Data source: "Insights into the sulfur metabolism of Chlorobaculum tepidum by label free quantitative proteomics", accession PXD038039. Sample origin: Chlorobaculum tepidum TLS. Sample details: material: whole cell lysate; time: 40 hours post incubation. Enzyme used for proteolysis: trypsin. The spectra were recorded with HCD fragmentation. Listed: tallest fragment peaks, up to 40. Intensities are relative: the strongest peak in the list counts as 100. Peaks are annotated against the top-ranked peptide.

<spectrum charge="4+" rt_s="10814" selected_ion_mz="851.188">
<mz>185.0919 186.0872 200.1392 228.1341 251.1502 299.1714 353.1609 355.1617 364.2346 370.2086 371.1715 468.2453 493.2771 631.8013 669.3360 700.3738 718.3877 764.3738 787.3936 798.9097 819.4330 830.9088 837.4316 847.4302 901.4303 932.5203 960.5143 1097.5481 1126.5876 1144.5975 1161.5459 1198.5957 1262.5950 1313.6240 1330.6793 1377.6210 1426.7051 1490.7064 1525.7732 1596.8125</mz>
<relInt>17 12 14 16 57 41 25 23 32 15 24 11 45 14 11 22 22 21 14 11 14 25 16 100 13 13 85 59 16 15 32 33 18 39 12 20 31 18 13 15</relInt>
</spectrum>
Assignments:
PS internal: 185.09
AN internal: 186.09
NI-CO internal: 200.14
NI internal: 228.13
b2: 251.15
LAN internal: 299.17
PSW-H2O internal: 353.16
EPAG internal: 355.16
b3: 364.23
ANIA internal: 370.21
PSW internal: 371.17
PAGEI internal: 468.25
b4: 493.28
y10++: 631.80
PSWLAN internal: 669.34
b7-H2O: 700.37
b7: 718.39
y6: 764.37
y14-CH4SO++: 798.91
a8: 819.43
y14++: 830.91
y7-CH4SO: 837.43
b8: 847.43
y7: 901.43
a9: 932.52
b9: 960.51
y9-CH4SO: 1097.55
b11-H2O: 1126.59
b11: 1144.60
y9: 1161.55
y10-CH4SO: 1198.60
y10: 1262.60
y11-CH4SO: 1313.62
b12: 1330.68
y11: 1377.62
y12-CH4SO: 1426.71
y12: 1490.71
y13-CH4SO: 1525.77
y14-CH4SO: 1596.81
Candidate: LHIEPAGEIPSWLANIAVIDTPYHTLNNM[+15.9949]R [secure]
Modified residues: oxidation on M29 | Molecular formula: C153H237N41O45S | Monoisotopic mass: 3400.7238 Da | Matched intensity: 99% | From protein: START domain-containing protein (CT1170, Q8KD84) | Protein's organism: Chlorobaculum tepidum | Observed mass: 3400.723 Da